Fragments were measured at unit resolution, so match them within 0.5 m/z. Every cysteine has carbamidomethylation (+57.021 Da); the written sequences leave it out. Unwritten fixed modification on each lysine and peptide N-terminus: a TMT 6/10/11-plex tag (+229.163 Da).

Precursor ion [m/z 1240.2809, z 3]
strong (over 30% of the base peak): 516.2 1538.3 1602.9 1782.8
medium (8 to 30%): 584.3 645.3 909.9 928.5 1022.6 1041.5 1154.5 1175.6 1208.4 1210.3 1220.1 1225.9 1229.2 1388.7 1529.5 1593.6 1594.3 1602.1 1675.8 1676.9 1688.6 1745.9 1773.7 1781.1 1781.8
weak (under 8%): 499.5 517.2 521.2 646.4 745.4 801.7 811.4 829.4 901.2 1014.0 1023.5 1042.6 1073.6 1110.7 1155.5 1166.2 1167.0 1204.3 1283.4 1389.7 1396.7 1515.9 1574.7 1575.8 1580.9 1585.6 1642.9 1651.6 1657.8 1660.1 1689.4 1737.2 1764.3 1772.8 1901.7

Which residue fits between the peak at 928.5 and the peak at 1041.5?
The separation is 113.0, consistent with leucine or isoleucine (L/I) at residue mass 113.1.

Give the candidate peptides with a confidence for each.
NGDEPSVLLAYWTPETNNSACTATIAEVPRGR
Assignment confidence: 99%
Next best: none found

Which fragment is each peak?
y5 at 584.3, y17^2 at 909.9, y19^2 at 1022.6, y21^2 at 1166.2, y23^2 at 1283.4, y25^2 at 1396.7, y29^2 at 1602.1, y30^2 at 1660.1, y31^2 at 1688.6, b3 at 516.2, b4 at 645.3, b6 at 829.4, b7 at 928.5, b8 at 1041.5, b9 at 1154.5, b11 at 1388.7, b12 at 1574.7, b13 at 1675.8, b6-H2O at 811.4, b3 iso1 at 517.2, b4 iso1 at 646.4, b8 iso1 at 1042.6, b9 iso1 at 1155.5, b11 iso1 at 1389.7, b12 iso1 at 1575.8, b13 iso1 at 1676.9